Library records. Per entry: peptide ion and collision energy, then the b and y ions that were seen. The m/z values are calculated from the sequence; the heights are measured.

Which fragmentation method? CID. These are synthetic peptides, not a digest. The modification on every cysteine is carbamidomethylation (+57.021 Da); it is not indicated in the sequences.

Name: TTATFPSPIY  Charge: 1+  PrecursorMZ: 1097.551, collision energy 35
375.187 1 b4
392.218 19 y3
479.250 3 y4
522.256 3 b5
576.303 100 y5
619.309 1 b6
706.341 8 b7
723.371 22 y6
803.393 2 b8
824.419 11 y7
895.456 9 y8
916.477 31 b9
996.504 1 y9

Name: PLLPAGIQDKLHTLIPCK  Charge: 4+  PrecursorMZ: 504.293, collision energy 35
147.113 1 y1
154.075 1 y2++
211.144 33 b2
259.144 1 y4++
290.162 1 y7+++
307.143 1 y2
315.686 1 y5++
324.228 18 b3
366.210 3 y6++
370.555 2 y9+++
404.196 19 y3
408.897 1 y10+++
421.281 2 b4
428.587 7 b12+++
434.739 3 y7++
451.583 3 y11+++
462.270 14 b13+++
489.278 5 y12+++
491.281 3 y8++
492.318 5 b5
499.964 1 b14+++
508.285 1 y13+++
517.280 10 y4
517.306 10 b10++
531.964 6 y14+++
537.659 8 b15+++
549.340 27 b6
555.329 3 y9++
564.315 100 y15+++
570.010 2 b16+++
573.848 2 b11++
602.010 29 y16+++
612.842 10 y10++
623.354 4 b17+++
630.364 7 y5
639.705 7 y17+++
642.377 12 b12++
662.424 5 b7
676.871 10 y11++
692.901 1 b13++
731.412 4 y6
733.413 2 y12++
749.443 3 b14++
761.924 4 y13++
790.482 1 b8
797.443 5 y14++
805.985 1 b15++
845.969 5 y15++
854.511 1 b16++
868.471 1 y7
902.511 1 y16++
905.509 2 b9
934.527 1 b17++
981.555 1 y8
1033.604 1 b10
1109.650 1 y9
1146.688 1 b11
1283.747 1 b12

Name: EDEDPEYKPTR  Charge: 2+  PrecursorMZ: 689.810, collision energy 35
245.077 6 b2
276.167 1 y2
332.692 2 y5++
373.219 29 y3
374.119 4 b3
397.214 1 y6++
445.740 100 y7++
489.146 9 b4
501.314 18 y4
503.254 16 y8++
503.704 16 b8++
567.775 40 y9++
586.199 1 b5
602.754 1 b10++
664.378 35 y5
715.242 8 b6
793.420 3 y6
878.305 13 b7
890.473 80 y7
1005.500 5 y8
1006.400 6 b8
1134.543 2 y9
1204.500 1 b10
1249.570 1 y10

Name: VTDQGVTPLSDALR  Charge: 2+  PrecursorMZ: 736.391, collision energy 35
288.203 59 y2
316.150 1 b3
359.240 5 y3
386.222 3 y7++
444.209 9 b4
474.267 9 y4
486.280 4 y9++
501.230 8 b5
561.299 19 y5
578.820 13 y11++
600.299 23 b6
636.333 40 y12++
674.383 15 y6
701.346 55 b7
771.436 82 y7
872.484 100 y8
911.483 17 b9
971.552 17 y9
998.515 2 b10
1028.573 24 y10
1113.542 9 b11
1156.632 6 y11
1184.579 55 b12
1271.659 5 y12
1297.663 10 b13
1372.707 1 y13